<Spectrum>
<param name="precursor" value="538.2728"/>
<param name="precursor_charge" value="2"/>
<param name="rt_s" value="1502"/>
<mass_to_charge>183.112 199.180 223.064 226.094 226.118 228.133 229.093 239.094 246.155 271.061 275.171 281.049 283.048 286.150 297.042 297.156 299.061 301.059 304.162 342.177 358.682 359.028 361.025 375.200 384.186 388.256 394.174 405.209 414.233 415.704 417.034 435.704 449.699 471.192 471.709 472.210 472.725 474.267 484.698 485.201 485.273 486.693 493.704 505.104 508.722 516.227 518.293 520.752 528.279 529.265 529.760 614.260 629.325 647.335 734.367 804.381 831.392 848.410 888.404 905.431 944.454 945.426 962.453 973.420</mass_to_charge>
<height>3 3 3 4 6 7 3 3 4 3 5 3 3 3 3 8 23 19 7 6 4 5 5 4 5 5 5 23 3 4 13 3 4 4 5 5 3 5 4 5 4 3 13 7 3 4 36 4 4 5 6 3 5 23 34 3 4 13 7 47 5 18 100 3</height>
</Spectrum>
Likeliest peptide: LGGNSELTER, 0.99
Mods: none; Calculated monoisotopic mass: 1074.5306 Da; Mass error: +0.5 ppm; Matched intensity: 60%; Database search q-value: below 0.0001; Protein match: 6-phosphofructo-2-kinase 1-like protein (CTHT_0008350, G0S011); Precursor neutral mass: 1074.531 Da
Ions assigned: 962.453 = y9 | 905.431 = y8 | 518.293 = y4 | 734.367 = y6 | 647.335 = y5 | 405.209 = y3 | 945.426 = y9-NH3 | 848.410 = y7 | 228.133 = b3 | 888.404 = y8-NH3 | 304.162 = y2 | 529.760 = precursor-NH3++ | 342.177 = b4 | 529.265 = precursor-H2O++ | 629.325 = y5-H2O | 415.704 = y7-H2O++ | 358.682 = y6-H2O++ | 472.725 = y9-H2O++ | 286.150 = y2-H2O | 229.093 = GGN internal

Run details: The sample is from Thermochaetoides thermophila. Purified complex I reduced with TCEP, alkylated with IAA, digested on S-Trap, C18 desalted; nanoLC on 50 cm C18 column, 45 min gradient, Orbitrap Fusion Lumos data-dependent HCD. Peptides were generated by digestion with trypsin. Tandem mass spectra were obtained on Orbitrap Fusion Lumos by means of HCD fragmentation.